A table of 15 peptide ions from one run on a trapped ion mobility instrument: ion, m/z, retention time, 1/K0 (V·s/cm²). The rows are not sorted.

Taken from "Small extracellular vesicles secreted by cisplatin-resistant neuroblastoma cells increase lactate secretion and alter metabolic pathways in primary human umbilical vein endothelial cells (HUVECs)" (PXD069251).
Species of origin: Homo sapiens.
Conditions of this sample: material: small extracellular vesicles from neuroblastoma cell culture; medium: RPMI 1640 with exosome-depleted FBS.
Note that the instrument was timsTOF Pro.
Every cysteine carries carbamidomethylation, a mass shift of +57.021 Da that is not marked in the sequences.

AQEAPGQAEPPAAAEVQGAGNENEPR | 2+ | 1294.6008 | 21.6 min | 1.247
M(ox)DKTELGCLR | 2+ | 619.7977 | 14.5 min | 0.942
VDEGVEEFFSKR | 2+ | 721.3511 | 30.4 min | 1.040
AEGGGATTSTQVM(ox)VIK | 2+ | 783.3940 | 18.3 min | 1.074
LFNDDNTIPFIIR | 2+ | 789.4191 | 49.2 min | 1.028
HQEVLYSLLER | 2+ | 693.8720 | 33.5 min | 0.996
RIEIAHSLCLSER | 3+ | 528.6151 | 22.8 min | 0.839
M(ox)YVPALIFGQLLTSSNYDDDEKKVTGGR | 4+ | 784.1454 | 49.8 min | 0.989
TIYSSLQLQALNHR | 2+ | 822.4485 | 31.2 min | 1.134
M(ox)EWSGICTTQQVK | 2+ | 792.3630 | 23.4 min | 1.026
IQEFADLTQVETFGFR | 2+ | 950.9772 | 49.8 min | 1.150
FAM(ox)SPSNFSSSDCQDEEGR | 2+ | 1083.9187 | 19.9 min | 1.149
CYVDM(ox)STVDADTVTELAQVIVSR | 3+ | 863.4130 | 55.6 min | 1.095
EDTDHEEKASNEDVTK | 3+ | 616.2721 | 7.7 min | 0.870
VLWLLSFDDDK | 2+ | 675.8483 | 52.7 min | 0.982